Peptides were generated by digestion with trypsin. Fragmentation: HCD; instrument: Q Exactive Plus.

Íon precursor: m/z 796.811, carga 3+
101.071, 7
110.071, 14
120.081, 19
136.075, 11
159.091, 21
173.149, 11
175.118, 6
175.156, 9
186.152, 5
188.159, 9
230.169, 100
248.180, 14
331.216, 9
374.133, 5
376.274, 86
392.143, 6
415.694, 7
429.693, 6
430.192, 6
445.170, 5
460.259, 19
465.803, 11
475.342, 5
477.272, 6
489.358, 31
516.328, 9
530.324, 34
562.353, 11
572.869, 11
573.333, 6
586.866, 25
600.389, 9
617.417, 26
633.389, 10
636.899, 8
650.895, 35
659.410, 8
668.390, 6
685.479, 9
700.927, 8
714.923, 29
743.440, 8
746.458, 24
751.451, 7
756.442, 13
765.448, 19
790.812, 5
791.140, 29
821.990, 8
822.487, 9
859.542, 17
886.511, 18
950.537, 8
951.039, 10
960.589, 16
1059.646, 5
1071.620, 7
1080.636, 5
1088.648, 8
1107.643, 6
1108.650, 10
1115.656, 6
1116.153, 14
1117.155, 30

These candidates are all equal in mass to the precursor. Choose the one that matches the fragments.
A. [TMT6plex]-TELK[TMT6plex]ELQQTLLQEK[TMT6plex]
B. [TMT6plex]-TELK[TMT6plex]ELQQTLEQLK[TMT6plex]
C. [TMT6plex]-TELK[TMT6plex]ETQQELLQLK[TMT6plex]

[TMT6plex]-TELK[TMT6plex]ELQQTLEQLK[TMT6plex], option B.

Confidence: firm, 99%
Marked peaks:
230.169  intact tag
376.274  y1+
650.895  b7++
530.324  b5++
489.358  y2+
714.923  b8++
791.140  p-NH3+++
617.417  y3+
586.866  b6++
746.458  y4+
765.448  b9++
460.259  b2+
886.511  b11++
859.542  y5+
960.589  y6+
756.442  b9-H2O++
465.803  b4++
951.039  b12++ M+1
822.487  b10++ M+1
331.216  b1+
600.389  y3-NH3+
1088.648  y7+
950.537  b12++
821.990  b10++
101.071  Q immonium
1071.620  y7-NH3+
1059.646  b5+
790.812  p-H2O+++